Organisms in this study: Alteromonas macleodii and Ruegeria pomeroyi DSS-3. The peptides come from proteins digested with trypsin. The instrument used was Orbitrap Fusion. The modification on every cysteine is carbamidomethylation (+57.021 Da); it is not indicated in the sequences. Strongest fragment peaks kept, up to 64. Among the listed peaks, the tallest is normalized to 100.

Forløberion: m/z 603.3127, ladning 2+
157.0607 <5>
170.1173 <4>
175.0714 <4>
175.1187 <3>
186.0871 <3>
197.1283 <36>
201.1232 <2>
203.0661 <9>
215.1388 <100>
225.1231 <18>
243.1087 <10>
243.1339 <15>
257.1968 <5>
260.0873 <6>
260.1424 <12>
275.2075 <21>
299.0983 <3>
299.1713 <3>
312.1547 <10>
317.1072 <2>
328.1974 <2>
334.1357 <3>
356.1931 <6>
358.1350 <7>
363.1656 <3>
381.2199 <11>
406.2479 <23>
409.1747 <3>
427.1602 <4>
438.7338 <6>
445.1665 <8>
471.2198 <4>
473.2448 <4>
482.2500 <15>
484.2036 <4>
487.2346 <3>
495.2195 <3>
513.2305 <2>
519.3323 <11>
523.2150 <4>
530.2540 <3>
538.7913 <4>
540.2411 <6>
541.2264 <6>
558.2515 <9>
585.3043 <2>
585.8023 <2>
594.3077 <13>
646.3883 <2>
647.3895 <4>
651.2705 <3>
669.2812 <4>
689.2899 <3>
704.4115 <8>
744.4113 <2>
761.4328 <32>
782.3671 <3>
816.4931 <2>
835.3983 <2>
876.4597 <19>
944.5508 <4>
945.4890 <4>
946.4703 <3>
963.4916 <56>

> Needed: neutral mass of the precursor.
(m/z − 1.00728) × 2 = 1204.611 Da.

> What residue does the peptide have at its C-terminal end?
Lysine, K.

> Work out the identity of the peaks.
a2 at 215.1388, y9 at 963.4916, y7 at 761.4328, y3 at 406.2479, y2 at 275.2075, y8 at 876.4597, b2-H2O at 225.1231, y9(2+) at 482.2500, b2 at 243.1339, p-H2O(2+) at 594.3077, internal-MK at 260.1424, y7(2+) at 381.2199, y4 at 519.3323, internal-GGQ at 243.1087, b3-H2O at 312.1547, internal-SD at 203.0661, y6 at 704.4115, internal-DGGQ at 358.1350, b6-H2O at 541.2264, internal-GGQI at 356.1931, y8(2+) at 438.7338, internal-SDG at 260.0873, y2-H2O at 257.1968, y9-H2O(2+) at 473.2448, b7-H2O at 669.2812, internal-SD-CO at 175.0714, y10(2+) at 538.7913, y9-H2O at 945.4890, b5-H2O at 484.2036, y5 at 647.3895, b8-H2O at 782.3671, y9-NH3 at 946.4703, internal-GQI at 299.1713, internal-GQ at 186.0871, internal-SDGG at 317.1072, internal-LS at 201.1232, y7-NH3 at 744.4113

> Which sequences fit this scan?
ELSDGGQIMKK
Estimated confidence: near certain

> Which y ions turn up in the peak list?
y2, y3, y4, y5, y6, y7, y8, y9 and y10.